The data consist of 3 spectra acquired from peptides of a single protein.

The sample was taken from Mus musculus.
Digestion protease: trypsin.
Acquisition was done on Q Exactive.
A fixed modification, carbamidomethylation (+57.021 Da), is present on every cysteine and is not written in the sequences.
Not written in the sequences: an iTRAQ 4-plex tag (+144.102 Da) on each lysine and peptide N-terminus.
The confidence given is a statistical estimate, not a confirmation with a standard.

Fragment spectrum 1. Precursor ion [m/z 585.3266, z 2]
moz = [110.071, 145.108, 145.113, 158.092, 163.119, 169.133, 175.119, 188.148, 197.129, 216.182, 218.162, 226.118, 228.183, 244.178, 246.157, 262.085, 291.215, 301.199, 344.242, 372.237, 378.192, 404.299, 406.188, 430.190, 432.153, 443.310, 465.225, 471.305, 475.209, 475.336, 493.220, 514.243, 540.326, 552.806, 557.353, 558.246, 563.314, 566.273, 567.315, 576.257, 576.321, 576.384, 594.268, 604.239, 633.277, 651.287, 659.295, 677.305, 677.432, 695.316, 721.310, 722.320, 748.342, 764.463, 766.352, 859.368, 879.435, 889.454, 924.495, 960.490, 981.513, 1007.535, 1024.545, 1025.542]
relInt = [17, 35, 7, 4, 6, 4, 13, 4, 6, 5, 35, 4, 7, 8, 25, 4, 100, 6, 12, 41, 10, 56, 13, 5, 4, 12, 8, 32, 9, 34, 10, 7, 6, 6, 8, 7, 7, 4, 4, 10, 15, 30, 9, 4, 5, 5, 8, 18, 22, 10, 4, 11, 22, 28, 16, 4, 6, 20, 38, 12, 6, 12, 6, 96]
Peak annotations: [(291.215, "y1"), (404.299, "y2"), (475.336, "y3"), (576.384, "y4"), (677.432, "y5"), (764.463, "y6"), (924.495, "y7"), (246.157, "b1"), (406.188, "b2"), (493.220, "b3"), (594.268, "b4"), (695.316, "b5"), (766.352, "b6"), (879.435, "b7"), (475.209, "b3-H2O"), (576.257, "b4-H2O"), (677.305, "b5-H2O"), (748.342, "b6-H2O"), (218.162, "a1"), (378.192, "a2"), (465.225, "a3"), (566.273, "a4"), (576.321, "precursor-H2O++"), (145.108, "whole tag")]
ID: TCSTTALK (secure)

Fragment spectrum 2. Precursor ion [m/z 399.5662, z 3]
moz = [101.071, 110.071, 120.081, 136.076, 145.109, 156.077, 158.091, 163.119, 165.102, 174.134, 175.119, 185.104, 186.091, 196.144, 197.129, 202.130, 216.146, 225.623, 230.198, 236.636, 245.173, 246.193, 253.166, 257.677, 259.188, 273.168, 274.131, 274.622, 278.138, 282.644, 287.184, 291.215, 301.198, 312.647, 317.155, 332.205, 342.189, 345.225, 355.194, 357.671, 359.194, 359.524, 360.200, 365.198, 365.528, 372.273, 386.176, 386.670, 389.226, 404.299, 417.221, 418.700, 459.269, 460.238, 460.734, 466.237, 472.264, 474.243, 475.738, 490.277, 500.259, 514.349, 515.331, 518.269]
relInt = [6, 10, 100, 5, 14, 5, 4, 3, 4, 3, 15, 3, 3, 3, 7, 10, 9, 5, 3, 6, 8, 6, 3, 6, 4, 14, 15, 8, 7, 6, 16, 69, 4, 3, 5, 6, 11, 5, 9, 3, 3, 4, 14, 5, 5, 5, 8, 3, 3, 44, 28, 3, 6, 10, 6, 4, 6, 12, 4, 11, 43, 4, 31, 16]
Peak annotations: [(291.215, "y1"), (404.299, "y2"), (202.130, "b1"), (273.168, "b2"), (360.200, "b3"), (417.221, "b4"), (518.269, "b5"), (514.349, "y3-H2O"), (515.331, "y3-NH3"), (342.189, "b3-H2O"), (500.259, "b5-H2O"), (174.134, "a1"), (245.173, "a2"), (332.205, "a3"), (389.226, "a4"), (490.277, "a5"), (101.071, "Imm-Q"), (120.081, "Imm-F"), (145.109, "whole tag")]
ID: GASGTFQLK (secure)

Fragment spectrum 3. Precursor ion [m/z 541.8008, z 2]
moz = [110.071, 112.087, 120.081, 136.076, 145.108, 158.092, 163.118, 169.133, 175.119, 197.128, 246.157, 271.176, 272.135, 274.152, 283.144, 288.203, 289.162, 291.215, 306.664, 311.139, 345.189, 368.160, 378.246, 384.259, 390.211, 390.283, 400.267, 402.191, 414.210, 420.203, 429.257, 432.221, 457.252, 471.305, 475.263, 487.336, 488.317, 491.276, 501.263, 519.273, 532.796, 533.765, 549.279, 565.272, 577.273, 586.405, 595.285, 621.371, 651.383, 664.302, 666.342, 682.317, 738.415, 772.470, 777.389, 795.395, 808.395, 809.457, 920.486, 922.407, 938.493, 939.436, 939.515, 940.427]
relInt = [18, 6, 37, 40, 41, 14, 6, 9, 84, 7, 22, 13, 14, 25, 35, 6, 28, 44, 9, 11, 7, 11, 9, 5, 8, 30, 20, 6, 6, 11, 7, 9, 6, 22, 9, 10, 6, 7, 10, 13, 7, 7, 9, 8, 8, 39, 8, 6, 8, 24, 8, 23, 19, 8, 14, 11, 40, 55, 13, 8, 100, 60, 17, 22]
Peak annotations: [(175.119, "y1"), (288.203, "y2"), (488.317, "y4"), (651.383, "y5"), (738.415, "y6"), (809.457, "y7"), (274.152, "b1"), (345.189, "b2"), (432.221, "b3"), (595.285, "b4"), (682.317, "b5"), (795.395, "b6"), (158.092, "y1-NH3"), (271.176, "y2-NH3"), (384.259, "y3-NH3"), (414.210, "b3-H2O"), (577.273, "b4-H2O"), (664.302, "b5-H2O"), (777.389, "b6-H2O"), (246.157, "a1"), (532.796, "precursor-H2O++"), (112.087, "Imm-R-NH3"), (136.076, "Imm-Y"), (145.108, "whole tag")]
ID: EASYSLIR (secure)

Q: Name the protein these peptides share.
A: Heterochromatin protein 1-binding protein 3 (Hp1bp3, Q3TEA8).

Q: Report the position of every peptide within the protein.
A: EASYSLIR (275-282), GASGTFQLK (321-329), TCSTTALK (358-365).

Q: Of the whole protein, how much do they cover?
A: Covered residues: 25/554 (5%).